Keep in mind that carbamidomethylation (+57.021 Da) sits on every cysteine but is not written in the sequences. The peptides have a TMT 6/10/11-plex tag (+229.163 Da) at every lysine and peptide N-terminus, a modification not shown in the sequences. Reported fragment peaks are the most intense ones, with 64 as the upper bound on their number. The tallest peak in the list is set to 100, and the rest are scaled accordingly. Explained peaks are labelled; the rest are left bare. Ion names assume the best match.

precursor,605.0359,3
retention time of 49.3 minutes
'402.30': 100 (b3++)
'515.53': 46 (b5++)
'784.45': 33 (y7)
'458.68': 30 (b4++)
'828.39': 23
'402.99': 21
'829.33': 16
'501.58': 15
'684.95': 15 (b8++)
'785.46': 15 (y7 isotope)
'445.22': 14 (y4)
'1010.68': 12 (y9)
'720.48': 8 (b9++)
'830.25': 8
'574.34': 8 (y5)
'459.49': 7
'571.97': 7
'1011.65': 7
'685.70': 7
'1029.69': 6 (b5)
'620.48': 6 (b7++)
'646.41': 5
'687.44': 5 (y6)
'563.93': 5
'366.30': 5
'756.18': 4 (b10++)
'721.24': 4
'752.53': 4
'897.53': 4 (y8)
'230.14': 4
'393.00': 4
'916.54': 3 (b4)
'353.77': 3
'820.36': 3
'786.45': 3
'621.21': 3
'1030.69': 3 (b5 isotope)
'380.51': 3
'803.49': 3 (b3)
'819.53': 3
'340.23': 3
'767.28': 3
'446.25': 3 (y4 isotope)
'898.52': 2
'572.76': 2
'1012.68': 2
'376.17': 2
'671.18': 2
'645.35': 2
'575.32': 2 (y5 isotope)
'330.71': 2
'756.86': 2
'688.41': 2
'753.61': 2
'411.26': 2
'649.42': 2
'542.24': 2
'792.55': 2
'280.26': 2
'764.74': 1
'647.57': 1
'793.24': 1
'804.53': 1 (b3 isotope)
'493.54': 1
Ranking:
- KTDILPLEAAQR, probability 0.99
Formula: C75[13C]8H143N19[15N]2O23; Share of listed intensity explained: 62%; Cleavages seen: 8 of 11; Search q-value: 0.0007; Stretches of unproven order: K1-D3, Q11-R12

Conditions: Species of origin: Pelagomonas calceolata. Sample conditions: strain: CCMP1756; material: cells; medium: Aquil synthetic seawater; mixed conditions: iron replete, deplete and resupply at high and low light, day and night, plus pooled reference; fraction: 3. The digest was prepared with trypsin. Fragmentation: CID; instrument: LTQ Orbitrap Velos. MS2 resolution: low (0.5 m/z tolerance).